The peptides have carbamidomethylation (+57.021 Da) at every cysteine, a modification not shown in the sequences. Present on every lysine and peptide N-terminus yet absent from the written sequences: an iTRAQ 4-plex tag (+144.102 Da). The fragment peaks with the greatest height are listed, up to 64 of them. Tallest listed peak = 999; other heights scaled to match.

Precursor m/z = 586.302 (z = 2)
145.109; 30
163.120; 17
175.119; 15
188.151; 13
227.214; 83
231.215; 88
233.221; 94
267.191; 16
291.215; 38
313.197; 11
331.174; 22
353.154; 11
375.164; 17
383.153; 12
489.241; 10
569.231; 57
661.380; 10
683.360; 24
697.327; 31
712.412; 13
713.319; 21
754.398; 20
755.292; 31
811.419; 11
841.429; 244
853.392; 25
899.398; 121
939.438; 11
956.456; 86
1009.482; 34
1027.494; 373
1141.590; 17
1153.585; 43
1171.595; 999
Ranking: no peptide assigned
Measured neutral mass: 1170.589 Da

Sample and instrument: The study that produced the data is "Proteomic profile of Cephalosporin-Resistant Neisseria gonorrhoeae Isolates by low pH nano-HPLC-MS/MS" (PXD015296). The biological material was derived from Neisseria gonorrhoeae. Conditions of this sample: material: cells; medium: GC agar; time: 20 h growth; extract: whole-cell lysate, tryptic peptides; itraq channels: reference strain ATCC 49226 (114) and three cephalosporin-resistant clinical isolates (115, 116, 117). The digesting enzyme was trypsin. Acquisition was done on Q Exactive.